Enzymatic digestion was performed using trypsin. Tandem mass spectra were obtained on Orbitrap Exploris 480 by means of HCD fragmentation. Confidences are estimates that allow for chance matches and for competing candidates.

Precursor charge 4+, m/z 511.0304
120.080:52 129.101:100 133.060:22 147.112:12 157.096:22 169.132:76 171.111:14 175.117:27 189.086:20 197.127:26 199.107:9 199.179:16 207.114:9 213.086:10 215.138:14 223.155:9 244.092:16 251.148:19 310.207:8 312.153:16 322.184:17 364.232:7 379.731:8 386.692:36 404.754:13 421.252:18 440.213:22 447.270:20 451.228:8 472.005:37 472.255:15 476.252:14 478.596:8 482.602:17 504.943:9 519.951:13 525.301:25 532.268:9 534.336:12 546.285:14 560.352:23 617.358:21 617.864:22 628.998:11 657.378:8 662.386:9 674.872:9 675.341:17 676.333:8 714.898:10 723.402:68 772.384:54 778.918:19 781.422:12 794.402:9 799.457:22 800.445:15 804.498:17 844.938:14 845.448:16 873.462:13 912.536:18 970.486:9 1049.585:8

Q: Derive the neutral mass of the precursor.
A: 2040.092 Da, where the mass equals 4 times (m/z − 1.00728).

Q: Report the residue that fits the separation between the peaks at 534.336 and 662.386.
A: The match is glutamine (Q): gap 128.050, residue mass 128.059.

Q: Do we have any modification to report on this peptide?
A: The answer is no.

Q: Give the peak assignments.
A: immonium F 120.080, a2 129.101, b2 157.096, internal VP-CO 169.132, y1 175.117, internal VP 197.127, internal PD 213.086, internal LH-CO 223.155, internal DQ 244.092, internal LH 251.148, internal PVD 312.153, y2 322.184, internal LHL 364.232, y3 421.252, internal PVDQ 440.213, y16^4 472.005, y16^4 iso1 472.255, y12^3 482.602, y8^2 525.301, y4 534.336, y10^2 617.358, y10^2 iso1 617.864, y16^3 628.998, y5 662.386, y11^2 674.872, b7-H2O 675.341, b7-NH3 676.333, y12^2 723.402, y13-NH3^2 778.918, y6 799.457, y14^2 844.938, y7 912.536, y8 1049.585

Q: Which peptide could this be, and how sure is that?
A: GVPVDQPDALHLHQLVFR
Estimated confidence: 0.99